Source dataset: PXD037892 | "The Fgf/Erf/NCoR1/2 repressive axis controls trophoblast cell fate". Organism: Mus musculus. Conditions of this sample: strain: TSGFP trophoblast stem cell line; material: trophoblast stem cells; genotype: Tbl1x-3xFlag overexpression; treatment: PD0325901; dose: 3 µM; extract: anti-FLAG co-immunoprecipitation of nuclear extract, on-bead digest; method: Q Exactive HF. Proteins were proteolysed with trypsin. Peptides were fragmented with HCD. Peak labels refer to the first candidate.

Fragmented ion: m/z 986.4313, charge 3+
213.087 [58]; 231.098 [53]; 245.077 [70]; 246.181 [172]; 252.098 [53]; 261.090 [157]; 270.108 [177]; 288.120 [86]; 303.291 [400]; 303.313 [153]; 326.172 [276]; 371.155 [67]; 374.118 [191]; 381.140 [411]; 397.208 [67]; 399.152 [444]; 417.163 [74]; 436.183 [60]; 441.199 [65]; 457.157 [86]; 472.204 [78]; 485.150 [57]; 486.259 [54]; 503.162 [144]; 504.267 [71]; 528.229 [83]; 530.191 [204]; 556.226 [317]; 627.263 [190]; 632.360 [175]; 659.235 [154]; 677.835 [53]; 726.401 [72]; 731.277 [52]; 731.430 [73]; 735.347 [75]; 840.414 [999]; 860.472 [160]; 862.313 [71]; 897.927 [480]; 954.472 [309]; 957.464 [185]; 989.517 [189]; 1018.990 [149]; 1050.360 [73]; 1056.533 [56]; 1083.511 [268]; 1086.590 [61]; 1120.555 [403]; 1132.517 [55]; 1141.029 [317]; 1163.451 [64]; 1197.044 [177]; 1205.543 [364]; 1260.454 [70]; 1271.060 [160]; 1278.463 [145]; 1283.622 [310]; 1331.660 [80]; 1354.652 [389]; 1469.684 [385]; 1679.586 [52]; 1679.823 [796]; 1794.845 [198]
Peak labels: y2 at 246.181, y4 at 504.267, y5 at 632.360, y6 at 731.430, y7 at 860.472, y8 at 989.517, y9 at 1120.555, y10 at 1283.622, y11 at 1354.652, y11^2 at 677.835, y12 at 1469.684, y12^2 at 735.347, y14 at 1679.823, y14^2 at 840.414, y15 at 1794.845, y15^2 at 897.927, y16^2 at 954.472, y17^2 at 1018.990, y18^2 at 1083.511, y19^2 at 1141.029, y20^2 at 1205.543, y21^2 at 1271.060, b3 at 288.120, b4 at 417.163, b9 at 1050.360, b10 at 1163.451, b11 at 1278.463, y4-18 at 486.259, y19-17^2 at 1132.517, y20-17^2 at 1197.044, b3-18 at 270.108, b4-18 at 399.152, b5-18 at 530.191, b6-18 at 659.235, b11-18 at 1260.454, int. DP at 213.087, int. TE at 231.098, int. ED at 245.077, int. EM at 261.090, int. LDP at 326.172, int. EDE at 374.118, int. PLDA at 397.208, int. DPLD at 441.199, int. EDEE at 503.162
Plausible peptides:
- EGTEMEDEELDPLDAYMEEVKEEVK | secure, 98%
Mods: none; Explained intensity: 78%; From protein: Probable ATP-dependent RNA helicase DDX46 (Ddx46, Q569Z5); Protein's organism: Mus musculus; Observed mass: 2956.272 Da; Order not fixed by the main ion series: E1-T3, P12-L13, V24-K25